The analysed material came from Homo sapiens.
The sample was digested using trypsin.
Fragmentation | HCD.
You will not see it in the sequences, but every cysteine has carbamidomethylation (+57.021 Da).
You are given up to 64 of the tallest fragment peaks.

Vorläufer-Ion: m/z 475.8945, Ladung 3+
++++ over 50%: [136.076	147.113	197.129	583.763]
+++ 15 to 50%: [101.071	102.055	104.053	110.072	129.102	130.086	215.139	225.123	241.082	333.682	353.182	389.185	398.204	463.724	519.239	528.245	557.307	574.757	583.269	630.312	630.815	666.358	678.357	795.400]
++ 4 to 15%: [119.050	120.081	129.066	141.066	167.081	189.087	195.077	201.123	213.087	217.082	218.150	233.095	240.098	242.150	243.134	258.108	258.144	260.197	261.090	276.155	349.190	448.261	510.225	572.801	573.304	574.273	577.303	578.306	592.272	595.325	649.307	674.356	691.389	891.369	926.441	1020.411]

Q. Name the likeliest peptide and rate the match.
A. ELQEMEARYEK
ID confidence: high, 99%
Other candidates: none in contention

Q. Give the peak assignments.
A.
101.071  imm Q
102.055  a1+
104.053  imm M
129.102  y1-H2O+
130.086  y1-NH3+
136.076  imm Y
147.113  y1+
215.139  a2+
225.123  b2-H2O+
233.095  EM-CO internal
240.098  QE-H2O internal
242.150  LQ internal
243.134  b2+
258.108  QE internal
258.144  y2-H2O+
261.090  EM internal
276.155  y2+
333.682  y5++
353.182  b3-H2O+
398.204  y6++
463.724  y7++
519.239  y8-H2O++
528.245  y8++
583.269  y9-H2O++
583.763  y9-NH3++
592.272  y9++
595.325  y4+
666.358  y5+
795.400  y6+
926.441  y7+